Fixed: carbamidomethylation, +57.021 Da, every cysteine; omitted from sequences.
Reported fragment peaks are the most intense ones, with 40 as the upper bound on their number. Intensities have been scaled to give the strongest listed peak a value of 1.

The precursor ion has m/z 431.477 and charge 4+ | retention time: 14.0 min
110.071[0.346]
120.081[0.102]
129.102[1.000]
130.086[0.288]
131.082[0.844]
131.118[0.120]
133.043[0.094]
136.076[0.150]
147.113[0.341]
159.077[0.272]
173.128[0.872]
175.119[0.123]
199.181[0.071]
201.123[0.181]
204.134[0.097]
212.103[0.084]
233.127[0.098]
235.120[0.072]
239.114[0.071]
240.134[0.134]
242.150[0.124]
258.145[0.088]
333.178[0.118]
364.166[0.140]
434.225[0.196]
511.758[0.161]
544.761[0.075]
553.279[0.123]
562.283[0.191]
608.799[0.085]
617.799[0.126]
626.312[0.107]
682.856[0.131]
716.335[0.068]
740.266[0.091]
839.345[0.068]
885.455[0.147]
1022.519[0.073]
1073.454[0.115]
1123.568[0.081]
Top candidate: SASLLQTHGRTHTGEK, confident, 99%
Molecular formula: C71H119N25O25 | Theoretical neutral mass: 1721.8809 Da | Matched intensity: 77% | Bonds covered: 9 of 15 | Residues the ladder does not order: S1-A2, S3-L4, G9-H12, G14-E15
Peaks accounted for:
m/z 147.11: y1
m/z 333.18: y3
m/z 434.23: y4
m/z 885.46: y8
m/z 1022.52: y9
m/z 511.76: y9++
m/z 1123.57: y10
m/z 562.28: y10++
m/z 626.31: y11++
m/z 682.86: y12++
m/z 159.08: b2
m/z 129.10: y1-H2O
m/z 130.09: y1-NH3
m/z 258.15: y2-H2O
m/z 553.28: y5-H2O
m/z 617.80: y11-NH3++
m/z 131.08: a2
m/z 173.13: int SL-CO
m/z 201.12: int SL
m/z 239.11: int TH
m/z 242.15: int LQ
m/z 110.07: imm. H

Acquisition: Conditions of this sample: run type: standard. The data were collected using HCD fragmentation. These are synthetic peptides, not a digest.